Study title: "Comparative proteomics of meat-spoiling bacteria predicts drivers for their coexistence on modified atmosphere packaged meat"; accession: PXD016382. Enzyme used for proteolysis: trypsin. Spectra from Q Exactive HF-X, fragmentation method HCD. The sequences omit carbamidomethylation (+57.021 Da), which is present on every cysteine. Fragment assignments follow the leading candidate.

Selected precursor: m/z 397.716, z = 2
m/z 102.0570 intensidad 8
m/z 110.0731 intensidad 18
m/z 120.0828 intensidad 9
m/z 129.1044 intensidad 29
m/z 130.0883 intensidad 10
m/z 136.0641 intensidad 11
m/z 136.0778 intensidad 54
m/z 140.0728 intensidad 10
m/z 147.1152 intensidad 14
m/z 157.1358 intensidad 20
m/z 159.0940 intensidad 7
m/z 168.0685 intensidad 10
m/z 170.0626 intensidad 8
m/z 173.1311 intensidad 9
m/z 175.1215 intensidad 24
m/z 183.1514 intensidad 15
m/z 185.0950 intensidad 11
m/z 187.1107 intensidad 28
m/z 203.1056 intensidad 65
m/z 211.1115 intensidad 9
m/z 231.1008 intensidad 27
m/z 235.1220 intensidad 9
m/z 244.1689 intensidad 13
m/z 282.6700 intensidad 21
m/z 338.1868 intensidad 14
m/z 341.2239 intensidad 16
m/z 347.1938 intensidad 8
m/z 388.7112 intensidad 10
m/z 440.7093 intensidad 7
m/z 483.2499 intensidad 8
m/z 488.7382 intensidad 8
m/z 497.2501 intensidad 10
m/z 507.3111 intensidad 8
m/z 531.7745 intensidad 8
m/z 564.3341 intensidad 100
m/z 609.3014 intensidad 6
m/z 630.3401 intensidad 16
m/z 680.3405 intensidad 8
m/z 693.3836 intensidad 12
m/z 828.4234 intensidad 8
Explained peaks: imm E 102.0570 | imm F 120.0828 | y1 175.1215 | a2 203.1056 | b2 231.1008 | y5^2 282.6700 | y6-H2O^2 338.1868 | y6^2 347.1938 | p-H2O^2 388.7112 | y4 507.3111 | y5 564.3341 | y6 693.3836
Shortlist:
#1 TEGGFKR: good, 95%
Cleavages seen: 4 of 6; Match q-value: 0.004; Protein's organism: Brochothrix thermosphacta; Measured neutral mass: 793.417 Da; Cleavage: one end was not made by the enzyme